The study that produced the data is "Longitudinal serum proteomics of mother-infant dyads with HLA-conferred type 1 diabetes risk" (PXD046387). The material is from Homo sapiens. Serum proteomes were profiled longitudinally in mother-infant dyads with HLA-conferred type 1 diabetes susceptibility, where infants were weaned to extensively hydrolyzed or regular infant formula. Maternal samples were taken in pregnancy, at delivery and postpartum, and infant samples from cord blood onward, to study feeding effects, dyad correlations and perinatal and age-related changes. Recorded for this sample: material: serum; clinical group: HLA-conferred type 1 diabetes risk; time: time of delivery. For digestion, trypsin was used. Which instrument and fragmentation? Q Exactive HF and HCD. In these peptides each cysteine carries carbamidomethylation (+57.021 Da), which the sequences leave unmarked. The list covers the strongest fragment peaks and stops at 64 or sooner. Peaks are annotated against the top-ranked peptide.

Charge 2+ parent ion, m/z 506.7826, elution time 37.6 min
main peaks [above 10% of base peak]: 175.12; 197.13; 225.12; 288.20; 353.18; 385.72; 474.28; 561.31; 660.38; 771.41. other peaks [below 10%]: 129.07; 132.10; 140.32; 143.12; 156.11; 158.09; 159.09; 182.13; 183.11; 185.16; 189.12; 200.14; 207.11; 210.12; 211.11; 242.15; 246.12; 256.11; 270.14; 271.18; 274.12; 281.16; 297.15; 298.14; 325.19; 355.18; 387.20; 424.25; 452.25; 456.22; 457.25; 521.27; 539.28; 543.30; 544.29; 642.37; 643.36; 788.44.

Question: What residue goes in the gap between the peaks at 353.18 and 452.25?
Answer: Measured gap 99.07 versus residue mass 99.07: a match to valine (V).

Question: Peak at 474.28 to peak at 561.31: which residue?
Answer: The interval measures 87.03 and matches serine (S), residue mass 87.03.

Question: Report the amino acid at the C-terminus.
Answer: Arginine, written R.

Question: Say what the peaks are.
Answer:
* 158.09 = y1-17
* 159.09 = imm. W
* 175.12 = y1
* 197.13 = a2
* 207.11 = b2-18
* 225.12 = b2
* 242.15 = internal-IQ
* 246.12 = internal-SW-28
* 256.11 = internal-SW-18
* 271.18 = y2-17
* 274.12 = internal-SW
* 281.16 = y4^2+
* 288.20 = y2
* 325.19 = a3
* 353.18 = b3
* 385.72 = y6-18^2+
* 387.20 = internal-SWL
* 424.25 = a4
* 452.25 = b4
* 457.25 = y3-17
* 474.28 = y3
* 521.27 = b5-18
* 539.28 = b5
* 543.30 = y4-18
* 544.29 = y4-17
* 561.31 = y4
* 642.37 = y5-18
* 643.36 = y5-17
* 660.38 = y5
* 771.41 = y6-17
* 788.44 = y6

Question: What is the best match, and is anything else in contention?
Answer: (pyro)-QIQVSWLR, confident

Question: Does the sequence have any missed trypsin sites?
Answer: Missed sites: 0.